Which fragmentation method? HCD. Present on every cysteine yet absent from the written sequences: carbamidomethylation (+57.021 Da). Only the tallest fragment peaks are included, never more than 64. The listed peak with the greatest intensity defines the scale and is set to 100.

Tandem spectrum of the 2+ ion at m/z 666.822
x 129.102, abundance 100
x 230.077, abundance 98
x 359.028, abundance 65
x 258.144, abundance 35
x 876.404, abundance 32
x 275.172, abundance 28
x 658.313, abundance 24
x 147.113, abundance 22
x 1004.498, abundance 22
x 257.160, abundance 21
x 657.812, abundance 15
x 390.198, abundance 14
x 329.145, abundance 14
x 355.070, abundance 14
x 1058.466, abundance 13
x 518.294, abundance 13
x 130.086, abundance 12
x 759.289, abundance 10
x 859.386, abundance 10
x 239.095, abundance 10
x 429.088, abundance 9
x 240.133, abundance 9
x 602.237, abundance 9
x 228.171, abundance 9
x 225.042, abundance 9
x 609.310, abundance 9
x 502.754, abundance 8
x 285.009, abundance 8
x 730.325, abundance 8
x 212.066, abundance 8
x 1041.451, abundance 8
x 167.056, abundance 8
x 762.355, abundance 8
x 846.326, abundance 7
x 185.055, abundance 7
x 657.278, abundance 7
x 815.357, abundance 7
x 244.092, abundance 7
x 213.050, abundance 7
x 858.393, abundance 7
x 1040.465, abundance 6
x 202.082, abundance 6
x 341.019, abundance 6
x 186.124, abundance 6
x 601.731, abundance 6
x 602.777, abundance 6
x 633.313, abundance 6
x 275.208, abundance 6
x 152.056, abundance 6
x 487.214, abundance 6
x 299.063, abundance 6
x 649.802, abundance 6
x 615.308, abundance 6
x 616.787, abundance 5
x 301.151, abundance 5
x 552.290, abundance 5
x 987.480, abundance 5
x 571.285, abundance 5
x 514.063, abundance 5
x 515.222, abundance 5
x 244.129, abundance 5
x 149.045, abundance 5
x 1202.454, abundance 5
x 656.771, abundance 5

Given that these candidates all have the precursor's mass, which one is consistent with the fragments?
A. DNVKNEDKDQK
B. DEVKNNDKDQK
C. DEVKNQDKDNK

(A)

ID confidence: confident
Fragment ions: 147.113 = y1, 275.172 = y2, 390.198 = y3, 518.294 = y4, 633.313 = y5, 762.355 = y6, 876.404 = y7, 1004.498 = y8, 502.754 = y8^2+, 552.290 = y9^2+, 609.310 = y10^2+, 230.077 = b2, 329.145 = b3, 571.285 = b5, 815.357 = b7, 1058.466 = b9, 129.102 = y1-18, 130.086 = y1-17, 257.160 = y2-18, 258.144 = y2-17, 615.308 = y5-18, 858.393 = y7-18, 859.386 = y7-17, 987.480 = y8-17, 212.066 = b2-18, 213.050 = b2-17, 1040.465 = b9-18, 1041.451 = b9-17, 202.082 = a2, 301.151 = a3, 657.812 = p-18^2+, 658.313 = p-17^2+, 228.171 = internal-VK, 244.092 = internal-NE, 244.129 = internal-DK, 487.214 = internal-KNED